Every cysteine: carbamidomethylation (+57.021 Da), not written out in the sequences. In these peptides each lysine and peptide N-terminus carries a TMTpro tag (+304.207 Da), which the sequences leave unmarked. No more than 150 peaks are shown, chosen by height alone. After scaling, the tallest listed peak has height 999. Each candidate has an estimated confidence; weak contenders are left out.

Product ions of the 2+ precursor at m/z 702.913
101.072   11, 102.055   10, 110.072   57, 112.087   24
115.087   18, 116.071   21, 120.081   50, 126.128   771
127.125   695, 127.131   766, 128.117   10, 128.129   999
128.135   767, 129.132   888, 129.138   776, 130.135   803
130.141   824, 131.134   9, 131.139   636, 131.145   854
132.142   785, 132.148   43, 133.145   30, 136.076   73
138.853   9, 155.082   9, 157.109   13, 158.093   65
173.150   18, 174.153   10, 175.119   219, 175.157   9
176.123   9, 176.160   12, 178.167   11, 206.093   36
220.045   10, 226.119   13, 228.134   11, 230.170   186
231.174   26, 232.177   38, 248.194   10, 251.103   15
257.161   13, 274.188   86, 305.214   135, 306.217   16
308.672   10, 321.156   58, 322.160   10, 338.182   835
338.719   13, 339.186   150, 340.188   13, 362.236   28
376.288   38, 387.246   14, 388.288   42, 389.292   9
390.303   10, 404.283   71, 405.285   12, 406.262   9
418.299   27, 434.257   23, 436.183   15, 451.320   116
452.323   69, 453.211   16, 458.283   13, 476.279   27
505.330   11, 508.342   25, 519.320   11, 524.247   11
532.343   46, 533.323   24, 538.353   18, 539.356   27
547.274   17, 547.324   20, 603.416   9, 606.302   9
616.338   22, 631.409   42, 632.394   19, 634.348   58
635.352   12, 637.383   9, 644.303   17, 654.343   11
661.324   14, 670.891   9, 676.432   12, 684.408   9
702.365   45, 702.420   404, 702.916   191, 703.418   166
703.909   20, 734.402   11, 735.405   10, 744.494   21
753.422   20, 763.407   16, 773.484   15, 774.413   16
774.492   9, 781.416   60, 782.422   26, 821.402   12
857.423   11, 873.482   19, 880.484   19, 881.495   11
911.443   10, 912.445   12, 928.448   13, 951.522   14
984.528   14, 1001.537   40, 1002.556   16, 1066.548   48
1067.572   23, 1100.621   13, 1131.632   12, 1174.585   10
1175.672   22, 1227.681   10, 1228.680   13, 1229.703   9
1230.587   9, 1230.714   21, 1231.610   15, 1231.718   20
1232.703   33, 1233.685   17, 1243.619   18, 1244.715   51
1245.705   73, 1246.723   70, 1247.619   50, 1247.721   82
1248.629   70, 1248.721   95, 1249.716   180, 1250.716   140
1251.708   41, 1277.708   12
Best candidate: VQVLNGSEVR (almost certain)
Formula: C54[13C]7H106N16[15N]2O19 | Share of listed intensity explained: 69% | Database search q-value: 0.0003 | Residues the ladder does not order: N5-E8
What each peak is:
mz,ion
175.119,y_1+
274.188,y_2+
661.324,y_6+
774.413,y_7+
873.482,y_8+
1001.537,y_9+
404.283,b_1+
532.343,b_2+
631.409,b_3+
744.494,b_4+
1131.632,b_8+
157.109,y_1-H2O+
158.093,y_1-NH3+
257.161,y_2-NH3+
644.303,y_6-NH3+
376.288,a_1+
603.416,a_3+
101.072,imm. Q
102.055,imm. E
112.087,imm. R-NH3
305.214,intact tag
126.128,reporter ion
127.125,reporter ion
127.131,reporter ion
128.129,reporter ion
128.135,reporter ion
129.132,reporter ion
129.138,reporter ion
130.135,reporter ion
130.141,reporter ion
131.134,reporter ion
131.139,reporter ion
131.145,reporter ion
132.142,reporter ion
132.148,reporter ion
133.145,reporter ion
176.123,y_1+ iso1
306.217,intact tag iso1
405.285,b_1+ iso1

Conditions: The sample was taken from Arabidopsis thaliana. Sample details: material: seedlings; medium: MS solid medium. enzyme=trypsin. Measured on Q Exactive HF (HCD).